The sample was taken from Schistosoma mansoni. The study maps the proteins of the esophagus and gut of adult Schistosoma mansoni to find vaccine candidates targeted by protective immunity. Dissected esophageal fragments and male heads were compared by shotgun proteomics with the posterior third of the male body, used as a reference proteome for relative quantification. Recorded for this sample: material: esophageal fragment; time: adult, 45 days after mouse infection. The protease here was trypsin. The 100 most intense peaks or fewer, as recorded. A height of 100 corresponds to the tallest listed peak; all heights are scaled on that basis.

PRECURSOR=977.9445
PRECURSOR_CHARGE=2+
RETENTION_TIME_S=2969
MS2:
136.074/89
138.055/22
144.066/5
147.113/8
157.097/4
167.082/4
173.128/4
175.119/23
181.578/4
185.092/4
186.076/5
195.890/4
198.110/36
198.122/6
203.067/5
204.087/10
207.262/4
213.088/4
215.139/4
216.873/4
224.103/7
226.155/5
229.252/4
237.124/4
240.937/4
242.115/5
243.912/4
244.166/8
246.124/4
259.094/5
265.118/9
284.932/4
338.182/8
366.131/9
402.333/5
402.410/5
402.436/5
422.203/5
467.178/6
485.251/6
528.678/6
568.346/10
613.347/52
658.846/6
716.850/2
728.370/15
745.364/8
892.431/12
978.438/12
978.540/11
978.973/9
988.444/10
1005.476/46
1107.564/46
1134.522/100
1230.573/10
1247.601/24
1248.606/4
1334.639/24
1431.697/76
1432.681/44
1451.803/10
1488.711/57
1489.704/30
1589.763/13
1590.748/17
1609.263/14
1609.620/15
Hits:
1) SDYTGPSIENYDKFYR	99%
Modifications: none
Formula: C88H123N21O30
Bond coverage: 13 of 15
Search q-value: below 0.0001
Measured neutral mass: 1953.874 Da
Order not fixed by the main ion series: S1-D2, N10-Y11
Ions assigned: 175.12 y1, 338.18 y2, 485.25 y3, 613.35 y4, 728.37 y5, 1005.48 y7, 1134.52 y8, 1247.60 y9, 1334.64 y10, 1431.70 y11, 1488.71 y12, 1589.76 y13, 203.07 b2, 366.13 b3, 467.18 b4, 988.44 y7-NH3, 1230.57 y9-NH3, 157.10 internal PS-CO, 167.08 internal PS-H2O, 185.09 internal PS, 224.10 internal GPS-H2O, 237.12 internal YT-CO, 242.12 internal GPS, 265.12 internal YT, 136.07 immonium Y, 1248.61 y9 iso1, 1489.70 y12 iso1